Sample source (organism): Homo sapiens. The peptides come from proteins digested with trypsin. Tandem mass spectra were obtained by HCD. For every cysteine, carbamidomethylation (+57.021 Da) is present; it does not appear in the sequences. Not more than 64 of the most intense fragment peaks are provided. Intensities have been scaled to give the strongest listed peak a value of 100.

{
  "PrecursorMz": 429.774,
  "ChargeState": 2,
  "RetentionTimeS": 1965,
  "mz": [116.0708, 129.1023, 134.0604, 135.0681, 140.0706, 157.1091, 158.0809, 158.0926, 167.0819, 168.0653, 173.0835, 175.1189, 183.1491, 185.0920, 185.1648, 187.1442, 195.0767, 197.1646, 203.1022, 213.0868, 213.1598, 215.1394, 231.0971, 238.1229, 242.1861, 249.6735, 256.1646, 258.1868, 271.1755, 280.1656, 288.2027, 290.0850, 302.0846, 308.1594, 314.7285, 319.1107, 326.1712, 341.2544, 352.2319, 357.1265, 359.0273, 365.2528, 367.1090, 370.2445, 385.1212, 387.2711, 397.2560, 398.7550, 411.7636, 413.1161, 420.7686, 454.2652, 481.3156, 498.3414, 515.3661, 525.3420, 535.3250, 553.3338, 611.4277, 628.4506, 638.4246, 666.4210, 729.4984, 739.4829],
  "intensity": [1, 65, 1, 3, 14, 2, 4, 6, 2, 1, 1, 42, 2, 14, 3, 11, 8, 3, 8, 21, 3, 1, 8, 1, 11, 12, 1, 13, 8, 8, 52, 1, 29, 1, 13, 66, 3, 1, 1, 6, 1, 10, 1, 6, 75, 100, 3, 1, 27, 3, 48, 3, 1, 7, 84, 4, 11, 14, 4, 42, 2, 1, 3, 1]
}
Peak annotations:
| m/z | ion |
|---|---|
| 157.1091 | y1-H2O |
| 158.0926 | y1-NH3 |
| 175.1189 | y1 |
| 185.1648 | internal VL-CO |
| 187.1442 | internal TL-CO |
| 203.1022 | a2 |
| 213.0868 | b2-H2O |
| 213.1598 | internal VL |
| 215.1394 | internal TL |
| 231.0971 | b2 |
| 242.1861 | internal LK |
| 249.6735 | y4-NH3++ |
| 258.1868 | y4++ |
| 271.1755 | y2-NH3 |
| 288.2027 | y2 |
| 314.7285 | y5++ |
| 326.1712 | b3-H2O |
| 341.2544 | internal LKV |
| 365.2528 | y6++ |
| 370.2445 | y3-NH3 |
| 387.2711 | y3 |
| 420.7686 | parent-H2O++ |
| 454.2652 | b4-H2O |
| 498.3414 | y4-NH3 |
| 515.3661 | y4 |
| 553.3338 | b5-H2O |
| 611.4277 | y5-NH3 |
| 628.4506 | y5 |
| 666.4210 | b6-H2O |
| 729.4984 | y6 |
First choice: ETLKVLR [99%]
Chemical formula: C38H71N11O11 | Matched intensity: 60% | Bonds covered: 6 of 6 | Protein: Nicotinamide/nicotinic acid mononucleotide adenylyltransferase 1 (NMNAT1, Q9HAN9) | Measured neutral mass: 857.533 Da | Order not fixed by the main ion series: none